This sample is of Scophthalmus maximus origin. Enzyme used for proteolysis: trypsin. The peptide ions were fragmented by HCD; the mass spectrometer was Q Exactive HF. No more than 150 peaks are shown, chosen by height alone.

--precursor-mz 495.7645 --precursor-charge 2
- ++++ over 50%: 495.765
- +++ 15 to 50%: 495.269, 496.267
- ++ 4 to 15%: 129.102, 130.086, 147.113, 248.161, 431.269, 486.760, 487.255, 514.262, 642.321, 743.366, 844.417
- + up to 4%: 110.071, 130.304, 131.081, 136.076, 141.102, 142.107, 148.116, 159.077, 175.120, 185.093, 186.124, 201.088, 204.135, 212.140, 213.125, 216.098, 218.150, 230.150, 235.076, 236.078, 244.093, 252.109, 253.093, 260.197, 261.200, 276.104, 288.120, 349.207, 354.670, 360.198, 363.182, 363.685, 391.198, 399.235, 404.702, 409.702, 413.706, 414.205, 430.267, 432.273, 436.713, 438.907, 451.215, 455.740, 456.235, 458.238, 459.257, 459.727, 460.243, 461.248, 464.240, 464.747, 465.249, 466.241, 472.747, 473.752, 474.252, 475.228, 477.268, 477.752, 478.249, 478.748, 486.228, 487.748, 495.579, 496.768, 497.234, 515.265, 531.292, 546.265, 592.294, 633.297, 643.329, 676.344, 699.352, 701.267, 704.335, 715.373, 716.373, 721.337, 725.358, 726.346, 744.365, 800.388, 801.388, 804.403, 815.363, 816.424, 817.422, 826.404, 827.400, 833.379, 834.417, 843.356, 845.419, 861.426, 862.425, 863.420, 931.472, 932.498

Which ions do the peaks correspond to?
147.11 y1 +K; 248.16 y2 +T; 349.21 y3 +T; 477.27 y4 +Q; 592.29 y5 +D; 721.34 y6 +E; 834.42 y7 +L; 399.24 b3 +RLE; 514.26 b4 +D; 642.32 b5 +Q; 743.37 b6 +T; 844.42 b7 +T; 129.10 y1-H2O; 130.09 y1-NH3; 230.15 y2-H2O; 459.26 y4-H2O; 460.24 y4-NH3; 725.36 b6-H2O; 726.35 b6-NH3; 363.18 b6-H2O^2; 826.40 b7-H2O; 413.71 b7-H2O^2; 715.37 a6; 816.42 a7; 486.76 parent-H2O^2; 487.26 parent-NH3^2; 495.77 parent^2; 216.10 internal DQ-CO; 244.09 internal DQ; 148.12 y1 M+1; 363.69 b6-H2O^2 M+1; 414.21 b7-H2O^2 M+1; 461.25 y4-NH3 M+1; 496.27 parent^2 M+1; 496.77 parent^2 M+2; 515.27 b4 M+1; 643.33 b5 M+1; 716.37 a6 M+1; 744.37 b6 M+1; 817.42 a7 M+1; 827.40 b7-H2O M+1; 845.42 b7 M+1

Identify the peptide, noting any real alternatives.
RLEDQTTK 0.99

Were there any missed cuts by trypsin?
1 left uncut: after R1.